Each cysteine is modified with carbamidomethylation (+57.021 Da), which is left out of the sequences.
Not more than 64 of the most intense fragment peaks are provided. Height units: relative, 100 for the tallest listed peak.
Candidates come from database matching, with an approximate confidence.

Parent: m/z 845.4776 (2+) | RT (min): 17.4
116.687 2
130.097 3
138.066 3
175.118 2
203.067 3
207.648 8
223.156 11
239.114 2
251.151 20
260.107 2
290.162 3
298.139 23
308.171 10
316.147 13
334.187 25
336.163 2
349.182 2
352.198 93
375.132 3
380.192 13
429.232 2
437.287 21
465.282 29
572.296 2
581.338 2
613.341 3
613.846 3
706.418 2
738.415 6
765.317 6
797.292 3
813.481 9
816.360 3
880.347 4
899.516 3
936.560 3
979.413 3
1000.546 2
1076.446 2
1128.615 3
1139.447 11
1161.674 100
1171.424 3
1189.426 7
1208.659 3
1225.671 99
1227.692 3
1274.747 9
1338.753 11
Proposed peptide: LTHLPQTLTIHLM[+15.9949]R
Estimated probability: 99%
Precursor mass error: +0.6 ppm
Bond coverage: 8 of 13
From protein: Ubl carboxyl-terminal hydrolase 18 (USP18, Q9UMW8)
Protein's organism: Homo sapiens
Neutral mass: 1688.941 Da
Annotation:
116.687 2 "?"
130.097 3 "?"
138.066 3 "?"
175.118 2 "y1"
203.067 3 "?"
207.648 8 "?"
223.156 11 "int. HL-CO"
239.114 2 "int. TH"
251.151 20 "int. HL"
260.107 2 "?"
290.162 3 "?"
298.139 23 "?"
308.171 10 "?"
316.147 13 "?"
334.187 25 "b3-H2O"
336.163 2 "?"
349.182 2 "?"
352.198 93 "b3"
375.132 3 "?"
380.192 13 "?"
429.232 2 "?"
437.287 21 "a4"
465.282 29 "b4"
572.296 2 "y4"
581.338 2 "y10-CH4SO²⁺"
613.341 3 "y10²⁺"
613.846 3 "y10²⁺ 13C"
706.418 2 "?"
738.415 6 "y12²⁺"
765.317 6 "?"
797.292 3 "?"
813.481 9 "parent-CH4SO²⁺"
816.360 3 "?"
880.347 4 "?"
899.516 3 "y7"
936.560 3 "y8-CH4SO"
979.413 3 "?"
1000.546 2 "y8"
1076.446 2 "?"
1128.615 3 "y9"
1139.447 11 "?"
1161.674 100 "y10-CH4SO"
1171.424 3 "?"
1189.426 7 "?"
1208.659 3 "y10-NH3"
1225.671 99 "y10"
1227.692 3 "?"
1274.747 9 "?"
1338.753 11 "y11"

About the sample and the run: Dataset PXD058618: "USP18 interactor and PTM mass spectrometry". The sample was prepared from Homo sapiens. Sample conditions: strain: HEK293T; material: cells (immunoprecipitate gel band); extract: anti-FLAG immunoprecipitation. The peptides come from proteins digested with trypsin. MS instrument: Q Exactive HF | fragmentation: HCD.